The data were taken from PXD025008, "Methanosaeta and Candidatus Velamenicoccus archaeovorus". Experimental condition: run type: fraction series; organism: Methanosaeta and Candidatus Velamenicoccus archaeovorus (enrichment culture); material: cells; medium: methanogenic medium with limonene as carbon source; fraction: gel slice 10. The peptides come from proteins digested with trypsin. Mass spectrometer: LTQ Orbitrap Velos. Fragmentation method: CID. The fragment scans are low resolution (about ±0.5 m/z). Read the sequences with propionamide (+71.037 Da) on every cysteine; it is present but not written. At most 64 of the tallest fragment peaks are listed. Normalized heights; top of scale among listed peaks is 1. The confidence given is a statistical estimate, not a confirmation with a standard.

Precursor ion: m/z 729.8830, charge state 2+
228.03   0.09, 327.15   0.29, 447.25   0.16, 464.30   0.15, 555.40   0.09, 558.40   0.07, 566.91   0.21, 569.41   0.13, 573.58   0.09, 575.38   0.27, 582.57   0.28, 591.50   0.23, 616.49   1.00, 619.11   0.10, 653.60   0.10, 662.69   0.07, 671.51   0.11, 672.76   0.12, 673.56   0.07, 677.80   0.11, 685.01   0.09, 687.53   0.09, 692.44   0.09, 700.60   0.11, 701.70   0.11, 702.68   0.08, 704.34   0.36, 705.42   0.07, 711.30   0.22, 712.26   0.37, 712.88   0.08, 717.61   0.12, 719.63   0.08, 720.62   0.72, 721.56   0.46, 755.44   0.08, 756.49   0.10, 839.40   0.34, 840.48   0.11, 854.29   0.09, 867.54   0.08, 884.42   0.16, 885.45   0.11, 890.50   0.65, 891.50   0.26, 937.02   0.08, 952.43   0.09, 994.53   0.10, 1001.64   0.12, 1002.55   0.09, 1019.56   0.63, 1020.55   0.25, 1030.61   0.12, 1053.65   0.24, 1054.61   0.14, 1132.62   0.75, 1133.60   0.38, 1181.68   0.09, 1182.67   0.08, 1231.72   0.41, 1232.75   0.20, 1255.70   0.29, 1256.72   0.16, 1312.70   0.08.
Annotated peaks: 447.25 (y4), 575.38 (y5), 704.34 (y6), 890.50 (y7), 1019.56 (y8), 1132.62 (y9), 566.91 (y9(2+)), 1231.72 (y10), 616.49 (y10(2+)), 327.15 (b3), 569.41 (b5), 755.44 (b6), 884.42 (b7), 1255.70 (b10), 1312.70 (b11), 867.54 (b7-17), 994.53 (b8-18), 720.62 (p-18(2+)), 705.42 (y6+i), 885.45 (b7+i), 891.50 (y7+i), 1020.55 (y8+i), 1133.60 (y9+i), 1232.75 (y10+i), 1256.72 (b10+i)
Matches:
  NIVLEWEKNEGK	99%
Explained intensity: 60% | Cleavages seen: 9 of 11 | Measured neutral mass: 1457.751 Da